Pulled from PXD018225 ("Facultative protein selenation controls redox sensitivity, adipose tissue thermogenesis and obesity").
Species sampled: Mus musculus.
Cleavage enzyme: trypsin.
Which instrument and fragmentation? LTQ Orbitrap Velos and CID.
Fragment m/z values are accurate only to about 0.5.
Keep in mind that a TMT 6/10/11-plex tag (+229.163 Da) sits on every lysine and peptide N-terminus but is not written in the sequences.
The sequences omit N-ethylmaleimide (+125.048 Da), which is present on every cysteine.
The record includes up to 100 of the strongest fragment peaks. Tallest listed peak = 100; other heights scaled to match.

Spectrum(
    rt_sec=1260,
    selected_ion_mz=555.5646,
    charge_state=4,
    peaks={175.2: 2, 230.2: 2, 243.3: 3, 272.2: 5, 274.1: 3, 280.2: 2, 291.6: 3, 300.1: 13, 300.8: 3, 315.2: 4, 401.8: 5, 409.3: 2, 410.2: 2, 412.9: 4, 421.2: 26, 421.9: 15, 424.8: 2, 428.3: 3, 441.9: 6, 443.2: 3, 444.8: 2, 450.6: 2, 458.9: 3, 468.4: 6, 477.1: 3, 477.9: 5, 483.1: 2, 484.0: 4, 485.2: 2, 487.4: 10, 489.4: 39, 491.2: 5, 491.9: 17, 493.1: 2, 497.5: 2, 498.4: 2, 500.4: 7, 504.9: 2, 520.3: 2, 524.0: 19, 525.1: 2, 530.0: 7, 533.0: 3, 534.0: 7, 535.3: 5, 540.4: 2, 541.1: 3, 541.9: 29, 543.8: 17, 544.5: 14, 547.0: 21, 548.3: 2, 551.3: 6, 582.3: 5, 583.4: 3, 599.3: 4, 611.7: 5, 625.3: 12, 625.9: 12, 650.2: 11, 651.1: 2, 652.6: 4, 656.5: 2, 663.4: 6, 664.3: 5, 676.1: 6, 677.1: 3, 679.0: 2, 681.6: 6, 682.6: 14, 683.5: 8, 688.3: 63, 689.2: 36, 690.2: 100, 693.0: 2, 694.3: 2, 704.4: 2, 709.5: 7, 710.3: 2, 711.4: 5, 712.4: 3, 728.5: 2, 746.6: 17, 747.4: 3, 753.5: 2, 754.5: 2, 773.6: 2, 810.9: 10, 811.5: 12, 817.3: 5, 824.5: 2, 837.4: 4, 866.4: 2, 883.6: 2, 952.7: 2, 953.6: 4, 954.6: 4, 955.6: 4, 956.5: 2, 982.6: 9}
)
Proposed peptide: KSQNGLYEIENGRPR
Confidence: 0.99
Other possibilities: -
Modifications: only the fixed ones; Calculated mass: 2218.2224 Da; Intensity explained: 31%; Cleavages seen: 9 of 14; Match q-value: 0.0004; Protein match: ADP-ribose pyrophosphatase, mitochondrial (Nudt9, Q8BVU5); Organism: Mus musculus; Neutral mass: 2218.229 Da; Order taken from the database: K1-G5, N11-G12
Peak assignments:
y2: 272.2
y5^2+: 300.1
y7^2+: 421.2
y3: 428.3
b5^2+: 487.4
b6^2+: 543.8
y5: 599.3
b7^2+: 625.3
b13^3+: 650.2
b14^3+: 682.6
b8^2+: 690.2
b9^2+: 746.6
b10^2+: 810.9